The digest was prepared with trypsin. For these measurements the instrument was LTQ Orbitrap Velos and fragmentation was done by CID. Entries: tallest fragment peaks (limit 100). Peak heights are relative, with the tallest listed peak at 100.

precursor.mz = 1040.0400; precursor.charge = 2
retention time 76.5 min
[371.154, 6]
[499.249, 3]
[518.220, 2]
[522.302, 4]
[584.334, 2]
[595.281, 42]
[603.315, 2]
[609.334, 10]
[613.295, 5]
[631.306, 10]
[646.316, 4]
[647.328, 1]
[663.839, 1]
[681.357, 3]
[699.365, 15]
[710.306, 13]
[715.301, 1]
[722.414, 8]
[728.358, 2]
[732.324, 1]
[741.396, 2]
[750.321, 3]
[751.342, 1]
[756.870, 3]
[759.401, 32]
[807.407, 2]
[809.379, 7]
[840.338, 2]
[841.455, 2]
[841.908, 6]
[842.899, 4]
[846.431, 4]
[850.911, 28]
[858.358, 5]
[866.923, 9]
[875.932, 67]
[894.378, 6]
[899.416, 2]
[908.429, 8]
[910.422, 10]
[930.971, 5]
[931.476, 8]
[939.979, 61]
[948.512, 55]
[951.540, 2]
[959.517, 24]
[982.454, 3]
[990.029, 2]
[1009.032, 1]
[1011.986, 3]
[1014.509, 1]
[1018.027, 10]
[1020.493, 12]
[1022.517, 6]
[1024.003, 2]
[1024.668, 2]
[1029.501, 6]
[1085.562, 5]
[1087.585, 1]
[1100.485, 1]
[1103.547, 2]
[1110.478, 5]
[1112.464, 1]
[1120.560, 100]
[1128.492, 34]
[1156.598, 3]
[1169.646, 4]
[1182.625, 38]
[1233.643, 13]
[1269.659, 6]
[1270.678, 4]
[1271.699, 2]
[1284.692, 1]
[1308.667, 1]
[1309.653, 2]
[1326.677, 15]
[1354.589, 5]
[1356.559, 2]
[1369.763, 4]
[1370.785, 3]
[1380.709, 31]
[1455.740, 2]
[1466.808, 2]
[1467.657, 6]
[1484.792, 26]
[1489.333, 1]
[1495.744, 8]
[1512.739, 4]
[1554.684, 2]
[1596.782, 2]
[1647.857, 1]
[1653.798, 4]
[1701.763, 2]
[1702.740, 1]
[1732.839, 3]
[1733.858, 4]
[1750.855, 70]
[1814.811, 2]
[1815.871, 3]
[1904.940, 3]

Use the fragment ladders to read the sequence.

Taking the precursor at m/z 1040.0400 with its charge of 2+, we get a neutral mass of 2078.065 Da.

Stepping through the y ions from the C-terminus, beginning from water plus a proton (19.018):
y(n) 595.281: +576.263 = an unread stretch
y(n) 710.306: +115.025 = D
y(n) 809.379: +99.073 = V
y(n) 910.422: +101.043 = T
y(n) 1120.560: +210.138 = maybe L/I + P; order not shown
y(n) 1233.643: +113.083 = L/I
y(n) 1380.709: +147.066 = F
y(n) 1495.744: +115.035 = D
y(n) 1596.782: +101.038 = T
y(n) 1653.798: +57.016 = G
y(n) 1750.855: +97.057 = P
Remaining mass between the last y ion and MH+: 328.22 = an unread stretch

Reading from the N-terminal end, the b series starts at a proton (1.007):
b(n) 584.334: +583.327 = an unread stretch
b(n) 699.365: +115.031 = D
b(n) 846.431: +147.066 = F
b(n) 959.517: +113.086 = L/I
b(n) 1169.646: +210.129 = maybe L/I + P; order not shown
b(n) 1369.763: +200.117 = maybe L/I + S, or T + V; order not shown
b(n) 1484.792: +115.029 = D
b(n) 1647.857: +163.065 = Y
b(n) 1904.940: +257.083 = maybe E + Q; order not shown
Going from the last b ion to the whole peptide (MH+ minus water): 156.12 = R

Reading, N- to C-terminus: {328.22}PGTDFL{210.129}TVDY{257.083}R (unresolved stretches are given as masses). Each L may be isoleucine.

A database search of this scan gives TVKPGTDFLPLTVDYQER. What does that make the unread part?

Gap 328.22 -> TVK (328.211)
Gap 210.129 -> PL (210.137)
Gap 257.083 -> QE (257.101)
Calculated mass 2078.068 Da; observed 2078.065 Da.

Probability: 99%
Labelled peaks: 371.154 = int(PGTD); 518.220 = int(PGTDF); 584.334 = b6+; 595.281 = y4+; 631.306 = int(PGTDFL); 681.357 = b7-H2O+; 699.365 = b7+; 710.306 = y5+; 809.379 = y6+; 846.431 = b8+; 866.923 = y15-H2O++; 875.932 = y15++; 910.422 = y7+; 930.971 = y16-H2O++; 931.476 = y16-NH3++; 939.979 = y16++; 959.517 = b9+; 1120.560 = y9+; 1169.646 = b11+; 1233.643 = y10+; 1369.763 = b13+; 1380.709 = y11+; 1484.792 = b14+; 1495.744 = y12+; 1596.782 = y13+; 1647.857 = b15+; 1653.798 = y14+; 1732.839 = y15-H2O+; 1750.855 = y15+; 1904.940 = b17+